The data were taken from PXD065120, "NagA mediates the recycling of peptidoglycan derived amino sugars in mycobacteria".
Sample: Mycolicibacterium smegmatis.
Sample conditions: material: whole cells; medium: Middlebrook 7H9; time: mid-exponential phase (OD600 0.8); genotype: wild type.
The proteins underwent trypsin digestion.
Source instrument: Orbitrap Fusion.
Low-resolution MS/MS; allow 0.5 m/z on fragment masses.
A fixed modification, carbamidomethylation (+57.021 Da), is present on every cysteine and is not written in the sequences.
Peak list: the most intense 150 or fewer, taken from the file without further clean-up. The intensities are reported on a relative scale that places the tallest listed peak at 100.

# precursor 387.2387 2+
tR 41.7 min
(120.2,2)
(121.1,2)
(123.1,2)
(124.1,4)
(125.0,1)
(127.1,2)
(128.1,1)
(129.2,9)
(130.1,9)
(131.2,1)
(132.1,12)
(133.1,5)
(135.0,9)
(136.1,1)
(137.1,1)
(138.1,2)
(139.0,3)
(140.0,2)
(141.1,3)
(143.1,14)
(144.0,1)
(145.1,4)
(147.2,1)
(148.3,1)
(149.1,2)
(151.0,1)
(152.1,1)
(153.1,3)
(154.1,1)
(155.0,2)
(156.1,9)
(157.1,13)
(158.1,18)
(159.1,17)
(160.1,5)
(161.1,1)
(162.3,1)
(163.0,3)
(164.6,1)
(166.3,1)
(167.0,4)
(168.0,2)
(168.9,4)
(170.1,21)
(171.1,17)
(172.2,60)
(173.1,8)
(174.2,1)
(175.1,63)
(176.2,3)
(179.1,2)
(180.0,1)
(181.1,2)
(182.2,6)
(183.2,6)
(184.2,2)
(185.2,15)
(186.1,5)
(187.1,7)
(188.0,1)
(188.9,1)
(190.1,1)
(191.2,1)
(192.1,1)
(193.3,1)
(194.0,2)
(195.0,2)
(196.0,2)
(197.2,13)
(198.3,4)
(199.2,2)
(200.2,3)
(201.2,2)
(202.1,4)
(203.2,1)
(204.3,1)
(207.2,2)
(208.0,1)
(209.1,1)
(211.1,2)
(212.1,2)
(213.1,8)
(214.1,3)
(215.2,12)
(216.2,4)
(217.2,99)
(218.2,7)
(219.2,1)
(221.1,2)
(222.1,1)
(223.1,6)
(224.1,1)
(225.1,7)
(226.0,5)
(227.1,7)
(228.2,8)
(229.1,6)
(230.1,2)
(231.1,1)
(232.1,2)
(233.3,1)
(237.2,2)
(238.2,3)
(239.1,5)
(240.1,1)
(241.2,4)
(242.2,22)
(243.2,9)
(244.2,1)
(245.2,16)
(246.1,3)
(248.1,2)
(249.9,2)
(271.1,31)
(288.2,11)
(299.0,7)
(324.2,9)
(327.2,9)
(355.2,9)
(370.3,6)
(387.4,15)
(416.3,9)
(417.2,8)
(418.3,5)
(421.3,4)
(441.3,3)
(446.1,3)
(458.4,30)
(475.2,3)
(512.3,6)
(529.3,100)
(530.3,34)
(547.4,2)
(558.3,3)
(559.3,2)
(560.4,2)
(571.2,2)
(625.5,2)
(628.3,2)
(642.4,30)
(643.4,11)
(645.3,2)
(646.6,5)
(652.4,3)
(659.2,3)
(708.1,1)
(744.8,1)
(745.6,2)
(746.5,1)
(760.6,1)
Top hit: MLAAVLR, 0.99
Monoisotopic mass: 772.4629 Da
Error: -0.1 ppm
Intensity explained: 40%
Cleavages seen: 4 of 6
From protein: Type III restriction enzyme (MSMEI_1204, I7F7X4)
Location: 449-455
Taxon: Mycolicibacterium smegmatis
Residues whose order the peaks leave open: A4-L6
Fragment annotation: 175.1 y1, 458.4 y4, 529.3 y5, 642.4 y6, 245.2 b2, 157.1 y1-H2O, 158.1 y1-NH3, 217.2 a2, 288.2 y2 or a3, 530.3 y5+i, 643.4 y6+i